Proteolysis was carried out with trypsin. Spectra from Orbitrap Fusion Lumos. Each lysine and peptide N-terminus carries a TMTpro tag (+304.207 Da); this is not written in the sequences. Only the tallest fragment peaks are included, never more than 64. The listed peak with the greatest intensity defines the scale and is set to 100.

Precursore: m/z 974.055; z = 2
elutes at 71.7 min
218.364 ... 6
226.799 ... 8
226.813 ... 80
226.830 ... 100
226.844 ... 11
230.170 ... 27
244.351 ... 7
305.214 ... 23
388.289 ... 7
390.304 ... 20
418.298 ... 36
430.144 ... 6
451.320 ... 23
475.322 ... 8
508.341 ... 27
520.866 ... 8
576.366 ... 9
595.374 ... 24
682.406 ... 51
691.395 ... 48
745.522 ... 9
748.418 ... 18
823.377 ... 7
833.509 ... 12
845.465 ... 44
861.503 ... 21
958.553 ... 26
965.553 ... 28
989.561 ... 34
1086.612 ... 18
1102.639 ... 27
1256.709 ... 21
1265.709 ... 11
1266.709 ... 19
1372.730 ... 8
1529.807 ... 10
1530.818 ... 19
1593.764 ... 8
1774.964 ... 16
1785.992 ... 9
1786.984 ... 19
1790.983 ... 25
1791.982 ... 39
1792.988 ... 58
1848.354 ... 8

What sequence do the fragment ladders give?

The precursor ion (m/z 974.055, charge 2+) has a neutral mass of 1946.095 Da.

y series, read from the C-terminus, beginning at water plus a proton (19.018):
y1 451.320: +432.302 = K(+304.21)
y2 508.341: +57.021 = G
y3 595.374: +87.033 = S
y4 682.406: +87.032 = S
y5 845.465: +163.059 = Y
y6 958.553: +113.088 = L/I
y7 1086.612: +128.059 = Q
y9 1256.709: +170.097 = possibly A + V, or G + L/I (order not shown)
y 1529.807: +273.098 = possibly S + W (order not shown)
Taking the last y ion from MH+ leaves 417.30 = L/I with the terminal +304.21

b series | from N-terminus | start H+ (1.007):
b1 418.298: +417.291 = L/I with the terminal +304.21
b2 475.322: +57.024 = G
b3 576.366: +101.044 = T
b4 691.395: +115.029 = D
b5 748.418: +57.023 = G
b6 861.503: +113.085 = L/I
b7 989.561: +128.058 = Q
b8 1102.639: +113.078 = L/I
b9 1265.709: +163.070 = Y

The assignment is LGTDGLQLYSSGK, and calculation gives its mass as 1946.097 Da. These steps cannot tell L from I.

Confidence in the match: firm
Interpreted peaks: intact tag = 305.214; a1 = 390.304; b1 = 418.298; y1 = 451.320; b2 = 475.322; y2 = 508.341; b3 = 576.366; y3 = 595.374; y4 = 682.406; b4 = 691.395; b5 = 748.418; a6 = 833.509; y5 = 845.465; b6 = 861.503; y6 = 958.553; parent-NH3^2+ = 965.553; b7 = 989.561; y7 = 1086.612; b8 = 1102.639; y9 = 1256.709; b9 = 1265.709; y12 = 1529.807